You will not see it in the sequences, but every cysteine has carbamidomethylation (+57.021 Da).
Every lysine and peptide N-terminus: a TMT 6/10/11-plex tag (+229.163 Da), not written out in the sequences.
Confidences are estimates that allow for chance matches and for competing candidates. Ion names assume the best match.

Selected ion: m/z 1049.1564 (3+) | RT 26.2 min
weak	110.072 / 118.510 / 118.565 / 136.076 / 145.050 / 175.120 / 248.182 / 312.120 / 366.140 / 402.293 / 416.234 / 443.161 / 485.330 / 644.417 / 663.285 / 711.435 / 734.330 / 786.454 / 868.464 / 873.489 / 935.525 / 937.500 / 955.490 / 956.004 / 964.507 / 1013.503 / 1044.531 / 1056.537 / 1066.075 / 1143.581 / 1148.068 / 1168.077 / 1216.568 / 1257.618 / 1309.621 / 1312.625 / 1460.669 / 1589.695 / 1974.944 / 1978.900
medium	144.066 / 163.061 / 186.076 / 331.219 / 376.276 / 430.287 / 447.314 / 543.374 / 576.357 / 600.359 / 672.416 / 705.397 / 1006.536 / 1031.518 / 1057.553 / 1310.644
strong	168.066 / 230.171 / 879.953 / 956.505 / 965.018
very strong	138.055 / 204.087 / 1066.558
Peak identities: 204.087 = HexNAc oxonium | 1066.558 = Y1²⁺ | 138.055 = HexNAc fragment oxonium | 168.066 = HexNAc-2H2O oxonium | 965.018 = Y0²⁺ | 230.171 = cleaved tag | 186.076 = HexNAc-H2O oxonium | 376.276 = y1 | 447.314 = y2 | 430.287 = b2 | 543.374 = b3 | 672.416 = b4 | 576.357 = y3 | 331.219 = b1 | 705.397 = y4 | 144.066 = HexNAc fragment oxonium | 366.140 = HexHexNAc oxonium | 955.490 = y6 | 868.464 = y5 | 136.076 = imm Y | 1143.581 = y8 | 786.454 = b5 | 402.293 = a2 | 1056.537 = y7 | 873.489 = b6 | 1257.618 = y9 | 644.417 = a4
Candidate peptides:
1. TVLEN(HexNAc2Hex5)STSYEEAK | 0.90
Calculated mass: 3144.4373 Da | Mass error: +3.2 ppm | Matched intensity: 69% | Neutral mass: 3144.447 Da | Residues the ladder does not order: none

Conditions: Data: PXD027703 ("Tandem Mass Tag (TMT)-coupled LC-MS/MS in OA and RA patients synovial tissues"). Material from Homo sapiens was analysed. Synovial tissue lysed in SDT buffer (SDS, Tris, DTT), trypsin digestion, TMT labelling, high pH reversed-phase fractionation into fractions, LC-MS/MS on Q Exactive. Sample details: run type: fraction series; material: synovial tissue; mixed groups: rheumatoid arthritis pools and osteoarthritis pools; extract: high pH reversed-phase peptide fraction. Proteolytic enzyme: trypsin. Instrument: Q Exactive; fragmentation: HCD.